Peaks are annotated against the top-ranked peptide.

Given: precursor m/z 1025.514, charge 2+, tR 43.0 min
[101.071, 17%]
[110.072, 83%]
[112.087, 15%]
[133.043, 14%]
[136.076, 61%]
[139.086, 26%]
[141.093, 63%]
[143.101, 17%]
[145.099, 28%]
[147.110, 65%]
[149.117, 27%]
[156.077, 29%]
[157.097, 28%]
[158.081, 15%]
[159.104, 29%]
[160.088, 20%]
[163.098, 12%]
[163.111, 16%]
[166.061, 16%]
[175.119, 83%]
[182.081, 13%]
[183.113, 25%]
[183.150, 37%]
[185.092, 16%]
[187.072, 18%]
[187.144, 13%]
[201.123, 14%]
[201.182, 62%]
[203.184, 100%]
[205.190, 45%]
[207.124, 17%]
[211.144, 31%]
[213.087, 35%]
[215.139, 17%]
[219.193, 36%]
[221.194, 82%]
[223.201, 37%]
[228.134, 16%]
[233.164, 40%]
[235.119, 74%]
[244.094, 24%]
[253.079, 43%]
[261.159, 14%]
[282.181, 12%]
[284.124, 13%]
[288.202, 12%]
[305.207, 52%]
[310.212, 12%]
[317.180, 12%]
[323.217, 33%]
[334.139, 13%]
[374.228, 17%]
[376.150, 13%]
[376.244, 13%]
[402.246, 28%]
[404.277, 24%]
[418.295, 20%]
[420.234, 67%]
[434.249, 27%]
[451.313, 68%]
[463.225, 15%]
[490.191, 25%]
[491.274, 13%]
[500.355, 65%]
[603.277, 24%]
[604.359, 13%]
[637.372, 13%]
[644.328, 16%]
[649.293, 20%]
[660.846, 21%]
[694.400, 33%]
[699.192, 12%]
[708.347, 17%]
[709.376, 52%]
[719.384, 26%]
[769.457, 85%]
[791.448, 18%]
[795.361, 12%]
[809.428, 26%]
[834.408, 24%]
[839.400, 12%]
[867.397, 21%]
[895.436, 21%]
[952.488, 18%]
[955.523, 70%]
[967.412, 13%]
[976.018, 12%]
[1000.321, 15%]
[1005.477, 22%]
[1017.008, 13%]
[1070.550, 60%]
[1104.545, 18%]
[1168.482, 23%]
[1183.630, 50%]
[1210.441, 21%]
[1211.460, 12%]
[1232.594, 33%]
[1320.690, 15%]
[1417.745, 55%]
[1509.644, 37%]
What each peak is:
y1 +R: 175.119
y2 +I: 288.202
y4 +LV: 500.355
y7 +PGD: 769.457
y9 +GE: 955.523
y10 +D: 1070.550
y11 +I: 1183.630
y12 +H: 1320.690
y12++: 660.846
y13 +P: 1417.745
y13++: 709.376
y17++: 895.436
b2 +FI: 261.159
b8: 867.397
a2: 233.164
a8: 839.400
precursor-NH3++: 1017.008
int. GEG: 244.094
int. GEP: 284.124
int. PHIDGE: 649.293
imm H: 110.072
imm R-NH3: 112.087
Rank 1: FIGEGEPHIDGEPGDLVIR
Certainty: firm
Not ruled out: none close
Theoretical neutral mass: 2049.0167 Da
Bond coverage: 10 of 18
Source protein: J domain-containing protein (C7M84_023346, A0A423U424)
Protein positions: 292-310
Protein's organism: Penaeus vannamei
Residues the ladder does not order: F1-I2, G3-E6, G11-E12, P13-D15, L16-V17

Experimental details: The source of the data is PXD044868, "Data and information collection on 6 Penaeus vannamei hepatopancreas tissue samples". Derived from Penaeus vannamei. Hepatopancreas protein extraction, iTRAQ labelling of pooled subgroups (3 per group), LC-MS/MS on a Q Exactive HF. Recorded for this sample: material: hepatopancreas; treatment: white spot syndrome virus infection; time: 12 h post infection. The protease here was trypsin. Source instrument: Q Exactive HF.